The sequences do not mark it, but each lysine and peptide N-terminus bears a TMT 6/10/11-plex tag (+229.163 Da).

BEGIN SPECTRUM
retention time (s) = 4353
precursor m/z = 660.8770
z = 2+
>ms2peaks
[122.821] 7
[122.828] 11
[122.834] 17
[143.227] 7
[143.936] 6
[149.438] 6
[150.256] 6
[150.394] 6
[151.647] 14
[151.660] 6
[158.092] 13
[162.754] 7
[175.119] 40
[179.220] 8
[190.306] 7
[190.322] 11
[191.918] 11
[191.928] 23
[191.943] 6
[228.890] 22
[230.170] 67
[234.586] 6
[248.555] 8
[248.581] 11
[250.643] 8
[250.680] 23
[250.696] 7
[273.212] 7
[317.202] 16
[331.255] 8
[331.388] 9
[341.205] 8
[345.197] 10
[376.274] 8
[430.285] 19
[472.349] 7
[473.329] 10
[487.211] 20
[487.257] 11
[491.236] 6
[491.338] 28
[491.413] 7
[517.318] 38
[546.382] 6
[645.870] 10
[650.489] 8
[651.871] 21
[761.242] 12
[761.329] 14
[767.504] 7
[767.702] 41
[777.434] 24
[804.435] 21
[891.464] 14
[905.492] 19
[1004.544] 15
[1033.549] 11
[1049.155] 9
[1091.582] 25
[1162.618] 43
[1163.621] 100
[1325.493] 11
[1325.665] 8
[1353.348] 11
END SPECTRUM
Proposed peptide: SLSPYQQLR [secure, 99%]
Theoretical neutral mass: 1319.7400 Da
Share of listed intensity explained: 32%
Backbone bonds with an ion: 7 of 8
Fragment matches:
whole tag: 230.170
y1: 175.119
b3: 517.318
b5: 777.434
y6: 804.435
prec-H2O++: 651.871
b2: 430.285
b6: 905.492
b1: 317.202
y8: 1004.544
y7: 891.464
y1-NH3: 158.092
b7: 1033.549

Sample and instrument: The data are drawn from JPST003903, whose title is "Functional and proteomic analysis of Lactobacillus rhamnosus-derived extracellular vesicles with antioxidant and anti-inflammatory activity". Sample organism: Lacticaseibacillus rhamnosus. Sample details: strain: BS-Pro-8 (KCTC 15876BP); material: bacterial vesicles (extracellular vesicles and cell-derived vesicles, pooled); method: TMT 6-plex, nano-LC C18, Orbitrap Exploris 480; tmt channels: extracellular vesicles and cell-derived vesicles. Protease used: trypsin. Which fragmentation method? HCD.